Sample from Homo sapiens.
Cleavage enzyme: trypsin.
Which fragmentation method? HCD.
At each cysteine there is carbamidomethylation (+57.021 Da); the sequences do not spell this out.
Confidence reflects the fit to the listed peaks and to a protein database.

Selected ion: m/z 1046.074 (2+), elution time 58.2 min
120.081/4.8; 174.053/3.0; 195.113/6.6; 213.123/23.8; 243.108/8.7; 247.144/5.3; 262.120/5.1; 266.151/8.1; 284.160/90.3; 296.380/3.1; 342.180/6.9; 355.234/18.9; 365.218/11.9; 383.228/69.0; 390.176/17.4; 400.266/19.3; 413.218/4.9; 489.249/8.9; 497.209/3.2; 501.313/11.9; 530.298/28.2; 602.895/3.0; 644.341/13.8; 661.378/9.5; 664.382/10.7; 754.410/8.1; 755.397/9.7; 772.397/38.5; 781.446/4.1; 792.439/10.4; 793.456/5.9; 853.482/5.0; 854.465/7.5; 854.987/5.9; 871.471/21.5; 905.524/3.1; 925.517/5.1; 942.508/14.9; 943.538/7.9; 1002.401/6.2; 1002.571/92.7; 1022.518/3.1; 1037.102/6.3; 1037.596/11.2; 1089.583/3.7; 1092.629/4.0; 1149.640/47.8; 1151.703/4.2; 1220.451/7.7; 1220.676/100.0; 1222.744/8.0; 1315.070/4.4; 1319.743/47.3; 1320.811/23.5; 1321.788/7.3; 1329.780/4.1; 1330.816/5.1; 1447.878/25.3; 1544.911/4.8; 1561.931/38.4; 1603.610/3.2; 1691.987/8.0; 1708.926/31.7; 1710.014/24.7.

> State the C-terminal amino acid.
K = lysine.

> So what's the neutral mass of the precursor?
The m/z less the proton mass (1.00728), all multiplied by 2, is 2090.133 Da.

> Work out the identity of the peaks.
400.266 = y3; 501.313 = y4; 664.382 = y5; 792.439 = y6; 905.524 = y7; 1002.571 = y8; 1149.640 = y9; 1220.676 = y10; 1319.743 = y11; 1708.926 = y14; 213.123 = b2; 284.160 = b3; 383.228 = b4; 530.298 = b5; 644.341 = b6; 772.397 = b7; 871.471 = b8; 942.508 = b9; 1089.583 = b10; 195.113 = b2-H2O; 266.151 = b3-H2O; 365.218 = b4-H2O; 355.234 = a4; 243.108 = internal-NQ; 247.144 = internal-VF; 262.120 = internal-FN; 342.180 = internal-NQV; 390.176 = internal-FNQ; 413.218 = internal-NQVA; 489.249 = internal-VFNQ; 120.081 = imm F

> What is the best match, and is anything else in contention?
#1 [+42.0106]-LGAVFNQVAFPLQYTPRK [0.99]

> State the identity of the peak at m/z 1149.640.
m/z 1149.640: y9, the last 9 residues (FPLQYTPRK), charge 1+.

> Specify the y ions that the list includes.
y3, y4, y5, y6, y7, y8, y9, y10, y11 and y14.